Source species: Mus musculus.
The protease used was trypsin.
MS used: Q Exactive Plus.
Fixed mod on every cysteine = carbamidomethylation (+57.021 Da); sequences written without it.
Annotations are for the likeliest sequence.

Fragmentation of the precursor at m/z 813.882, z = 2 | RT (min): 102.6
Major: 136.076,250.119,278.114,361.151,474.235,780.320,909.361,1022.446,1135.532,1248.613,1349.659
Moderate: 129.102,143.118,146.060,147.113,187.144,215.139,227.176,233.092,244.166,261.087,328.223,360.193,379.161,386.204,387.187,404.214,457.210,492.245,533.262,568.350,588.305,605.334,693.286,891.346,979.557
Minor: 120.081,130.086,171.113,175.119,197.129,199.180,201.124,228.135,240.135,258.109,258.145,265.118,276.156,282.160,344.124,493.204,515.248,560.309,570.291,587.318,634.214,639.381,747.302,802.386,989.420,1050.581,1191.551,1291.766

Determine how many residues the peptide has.
Residue count: 13.

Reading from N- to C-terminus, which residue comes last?
Lysine, written K.

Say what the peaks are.
129.102 y1-18; 130.086 y1-17; 136.076 imm Y; 147.113 y1; 187.144 internal TL-28; 197.129 internal TL-18; 199.180 internal LL-28; 215.139 internal TL; 227.176 internal LL; 250.119 a2; 258.109 internal EQ; 258.145 y2-18; 261.087 b2-17; 265.118 internal YT; 276.156 y2; 278.114 b2; 328.223 internal TLL; 361.151 b3-18; 379.161 b3; 386.204 y3-18; 387.187 y3-17; 404.214 y3; 474.235 b4-18; 492.245 b4; 515.248 y4-18; 533.262 y4; 587.318 b5-18; 588.305 b5-17; 605.334 b5; 693.286 y5; 780.320 y6; 891.346 y7-18; 909.361 y7; 1022.446 y8; 1135.532 y9; 1248.613 y10; 1349.659 y11

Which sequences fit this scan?
NYTLLLESCEQEK
Conf.: 90%
Also possible: -

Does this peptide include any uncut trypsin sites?
Count: 0.

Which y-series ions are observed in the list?
y1, y2, y3, y4, y5, y6, y7, y8, y9, y10 and y11.

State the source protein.
Myosin phosphatase Rho-interacting protein (Q8C8T6), residues 866 to 878; number of other genes with the same peptide: 1.

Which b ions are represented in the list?
b2, b3, b4 and b5.